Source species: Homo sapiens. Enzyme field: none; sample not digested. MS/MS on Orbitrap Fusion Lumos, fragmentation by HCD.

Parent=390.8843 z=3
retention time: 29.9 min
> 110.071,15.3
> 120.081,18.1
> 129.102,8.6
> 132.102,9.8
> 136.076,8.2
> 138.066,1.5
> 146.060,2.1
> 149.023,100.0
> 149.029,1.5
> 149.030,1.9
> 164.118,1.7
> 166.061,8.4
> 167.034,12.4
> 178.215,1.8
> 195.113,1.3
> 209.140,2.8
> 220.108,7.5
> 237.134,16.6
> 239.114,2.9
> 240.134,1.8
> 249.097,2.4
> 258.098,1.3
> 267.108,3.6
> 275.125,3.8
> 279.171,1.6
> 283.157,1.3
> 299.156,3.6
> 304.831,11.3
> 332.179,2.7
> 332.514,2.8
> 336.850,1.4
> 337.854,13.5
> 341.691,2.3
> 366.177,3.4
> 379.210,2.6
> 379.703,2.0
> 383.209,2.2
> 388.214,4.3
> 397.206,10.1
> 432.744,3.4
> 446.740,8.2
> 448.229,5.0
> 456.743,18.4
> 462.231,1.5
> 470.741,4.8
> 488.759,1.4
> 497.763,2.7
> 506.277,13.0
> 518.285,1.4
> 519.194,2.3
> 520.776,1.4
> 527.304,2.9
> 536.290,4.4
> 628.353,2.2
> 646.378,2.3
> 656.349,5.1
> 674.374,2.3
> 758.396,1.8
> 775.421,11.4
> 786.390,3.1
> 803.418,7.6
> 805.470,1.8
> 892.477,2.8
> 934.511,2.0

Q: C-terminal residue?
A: That is leucine or isoleucine (L/I).

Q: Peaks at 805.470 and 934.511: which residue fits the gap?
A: The peaks are 129.041 apart, matching glutamate (E) with residue mass 129.043.

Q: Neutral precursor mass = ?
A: 1169.631 Da, the result of (m/z minus 1.00728) times 3.

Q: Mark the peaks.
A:
y1 +I	132.102
y2 +F	279.171
y7	805.470
y8 +E	934.511
y9^2 +H	536.290
b2 +VH	237.134
b3 +E	366.177
b8	892.477
b8^2	446.740
a2	209.140
H immonium	110.071
F immonium	120.081

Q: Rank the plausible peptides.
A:
- VHEKGRGQFI | 0.99

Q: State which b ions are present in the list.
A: b2, b3 and b8.